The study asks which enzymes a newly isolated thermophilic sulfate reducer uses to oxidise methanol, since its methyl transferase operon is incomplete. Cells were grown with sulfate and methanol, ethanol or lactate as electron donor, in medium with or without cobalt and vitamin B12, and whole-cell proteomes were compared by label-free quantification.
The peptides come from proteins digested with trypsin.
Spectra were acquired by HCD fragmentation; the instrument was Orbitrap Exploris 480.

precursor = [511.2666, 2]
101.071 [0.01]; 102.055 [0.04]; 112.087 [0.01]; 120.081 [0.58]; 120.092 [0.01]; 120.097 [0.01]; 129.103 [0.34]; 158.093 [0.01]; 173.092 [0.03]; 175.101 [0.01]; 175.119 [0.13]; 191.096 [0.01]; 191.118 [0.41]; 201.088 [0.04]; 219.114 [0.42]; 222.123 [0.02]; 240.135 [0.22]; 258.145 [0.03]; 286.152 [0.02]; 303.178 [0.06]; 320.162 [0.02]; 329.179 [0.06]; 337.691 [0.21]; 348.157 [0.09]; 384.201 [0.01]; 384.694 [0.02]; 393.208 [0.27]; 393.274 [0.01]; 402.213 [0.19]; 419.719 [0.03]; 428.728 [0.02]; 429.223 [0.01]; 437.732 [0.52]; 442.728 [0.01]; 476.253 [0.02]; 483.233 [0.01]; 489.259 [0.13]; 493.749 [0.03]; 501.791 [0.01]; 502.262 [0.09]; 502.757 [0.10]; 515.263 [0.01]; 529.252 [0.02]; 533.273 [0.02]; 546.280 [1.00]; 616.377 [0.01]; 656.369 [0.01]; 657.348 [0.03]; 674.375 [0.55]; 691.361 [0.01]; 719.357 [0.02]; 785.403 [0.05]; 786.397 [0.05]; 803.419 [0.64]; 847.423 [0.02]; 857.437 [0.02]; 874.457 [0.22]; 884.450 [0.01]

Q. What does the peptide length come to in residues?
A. 8 residues in total.

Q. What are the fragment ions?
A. y_1+ +R (175.12); y_2+ +Q (303.18); y_3+ +W (489.26); y_4+ +G (546.28); y_5+ +K (674.38); y_5++ (337.69); y_6+ +E (803.42); y_6++ (402.21); y_7+ +A (874.46); y_7++ (437.73); b_2+ +FA (219.11); b_3+ +E (348.16); b_4+ +K (476.25); b_5+ +G (533.27); b_6+ +W (719.36); y_1-NH3+ (158.09); y_2-NH3+ (286.15); y_4-NH3+ (529.25); y_5-NH3+ (657.35); y_5-NH3++ (329.18); y_6-H2O+ (785.40); y_6-NH3+ (786.40); y_6-H2O++ (393.21); y_7-NH3+ (857.44); y_7-H2O++ (428.73); y_7-NH3++ (429.22); b_5-H2O+ (515.26); a_2+ (191.12); a_3+ (320.16); a_6+ (691.36); precursor-H2O++ (502.26); precursor-NH3++ (502.76); AE-CO internal (173.09); AE internal (201.09); EK-H2O internal (240.14); EK internal (258.15); immonium Q (101.07); immonium E (102.06); immonium R-NH3 (112.09); immonium F (120.08)

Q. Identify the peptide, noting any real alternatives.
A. FAEKGWQR
Probability: 99%